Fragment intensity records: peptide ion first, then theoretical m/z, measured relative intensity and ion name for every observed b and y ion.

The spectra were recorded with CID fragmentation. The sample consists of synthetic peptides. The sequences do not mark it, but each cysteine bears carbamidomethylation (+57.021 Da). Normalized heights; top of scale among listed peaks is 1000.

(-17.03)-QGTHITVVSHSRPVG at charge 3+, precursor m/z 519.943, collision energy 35
- 169.061:40 b2
- 258.150:20 y5(2+)
- 270.108:20 b3
- 272.160:90 y3
- 311.153:30 b6(2+)
- 326.680:1000 y6(2+)
- 370.196:340 y7(2+)
- 407.167:540 b4
- 410.222:30 b8(2+)
- 419.730:220 y8(2+)
- 428.262:140 y4
- 453.738:130 b9(2+)
- 469.264:80 y9(2+)
- 515.294:350 y5
- 565.783:70 b11(2+)
- 576.330:270 y11(2+)
- 621.299:120 b6
- 643.834:150 b12(2+)
- 644.860:100 y12(2+)
- 652.353:390 y6
- 692.360:50 b13(2+)
- 695.383:30 y13(2+)
- 720.367:480 b7
- 723.894:120 y14(2+)
- 739.385:570 y7
- 741.894:50 b14(2+)
- 819.436:390 b8
- 838.453:110 y8
- 906.468:130 b9

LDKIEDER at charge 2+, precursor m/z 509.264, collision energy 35
- 175.119:80 y1
- 229.118:10 b2
- 304.162:1000 y2
- 357.213:60 b3
- 395.209:380 y6(2+)
- 419.188:60 y3
- 452.722:150 y7(2+)
- 470.297:180 b4
- 548.231:290 y4
- 599.340:30 b5
- 661.315:350 y5
- 714.367:820 b6
- 789.410:60 y6
- 843.409:20 b7
- 904.437:10 y7

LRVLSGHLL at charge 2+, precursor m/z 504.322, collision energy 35
- 245.186:100 y2
- 270.192:20 b2
- 313.703:20 b6(2+)
- 369.261:20 b3
- 382.245:1000 y3
- 438.774:950 b8(2+)
- 439.266:230 y4
- 447.780:260 y8(2+)
- 482.345:60 b4
- 526.298:20 y5
- 569.377:30 b5
- 626.398:80 b6
- 738.451:30 y7
- 763.457:330 b7
- 876.541:250 b8

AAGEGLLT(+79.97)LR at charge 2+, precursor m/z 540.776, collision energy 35
- 175.119:110 y1
- 200.103:70 b3
- 288.203:270 y2
- 329.146:260 b4
- 376.707:30 y6(2+)
- 386.167:40 b5
- 441.228:60 y7(2+)
- 469.217:1000 y3
- 499.251:380 b6
- 505.258:150 y9(2+)
- 582.301:720 y4
- 612.335:250 b7
- 695.385:320 y5
- 752.407:760 y6
- 793.349:20 b8
- 881.449:30 y7
- 906.433:60 b9
- 938.471:180 y8